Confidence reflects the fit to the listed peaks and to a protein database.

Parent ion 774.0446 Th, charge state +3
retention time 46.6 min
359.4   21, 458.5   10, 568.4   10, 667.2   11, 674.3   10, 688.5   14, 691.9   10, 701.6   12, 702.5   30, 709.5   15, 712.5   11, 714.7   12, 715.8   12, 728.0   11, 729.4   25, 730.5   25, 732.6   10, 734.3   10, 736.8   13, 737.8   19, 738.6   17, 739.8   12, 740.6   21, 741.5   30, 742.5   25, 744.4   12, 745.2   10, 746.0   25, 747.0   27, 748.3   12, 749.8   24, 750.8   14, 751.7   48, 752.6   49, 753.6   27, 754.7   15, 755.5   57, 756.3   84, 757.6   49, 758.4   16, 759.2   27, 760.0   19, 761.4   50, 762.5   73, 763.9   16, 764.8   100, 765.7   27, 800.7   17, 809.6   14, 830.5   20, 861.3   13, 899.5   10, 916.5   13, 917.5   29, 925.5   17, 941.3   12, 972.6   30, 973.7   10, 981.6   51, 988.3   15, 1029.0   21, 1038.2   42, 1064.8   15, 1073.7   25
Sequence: DNQIKTLQDEM[Oxidation]ASQDEVIAR - 0.99
Monoisotopic mass: 2319.1013 Da
Error: +4.6 ppm
Bonds covered: 10 of 19
Organism: Magallana gigas
Observed mass: 2319.112 Da
Ion assignments:
359.4   21 y3, 458.5   10 y4, 568.4   10 y10^2, 667.2   11 b11^2, 674.3   10 ?, 688.5   14 ?, 691.9   10 ?, 701.6   12 ?, 702.5   30 y6, 709.5   15 ?, 712.5   11 ?, 714.7   12 ?, 715.8   12 ?, 728.0   11 ?, 729.4   25 ?, 730.5   25 ?, 732.6   10 ?, 734.3   10 ?, 736.8   13 ?, 737.8   19 ?, 738.6   17 ?, 739.8   12 ?, 740.6   21 ?, 741.5   30 ?, 742.5   25 ?, 744.4   12 ?, 745.2   10 ?, 746.0   25 ?, 747.0   27 ?, 748.3   12 ?, 749.8   24 ?, 750.8   14 ?, 751.7   48 ?, 752.6   49 ?, 753.6   27 ?, 754.7   15 ?, 755.5   57 ?, 756.3   84 ?, 757.6   49 ?, 758.4   16 ?, 759.2   27 ?, 760.0   19 ?, 761.4   50 ?, 762.5   73 ?, 763.9   16 ?, 764.8   100 ?, 765.7   27 ?, 800.7   17 ?, 809.6   14 ?, 830.5   20 y7, 861.3   13 ?, 899.5   10 y8-H2O, 916.5   13 ?, 917.5   29 y8, 925.5   17 y16^2, 941.3   12 ?, 972.6   30 ?, 973.7   10 ?, 981.6   51 b17^2, 988.3   15 ?, 1029.0   21 ?, 1038.2   42 b18^2, 1064.8   15 ?, 1073.7   25 b19^2

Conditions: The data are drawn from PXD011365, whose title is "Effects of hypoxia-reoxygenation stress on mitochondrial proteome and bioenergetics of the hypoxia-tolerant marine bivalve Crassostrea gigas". The origin of the sample is Magallana gigas. Experimental condition: material: gill mitochondria. Protease: trypsin. Fragmentation technique: CID. Fragment m/z values are accurate only to about 0.5.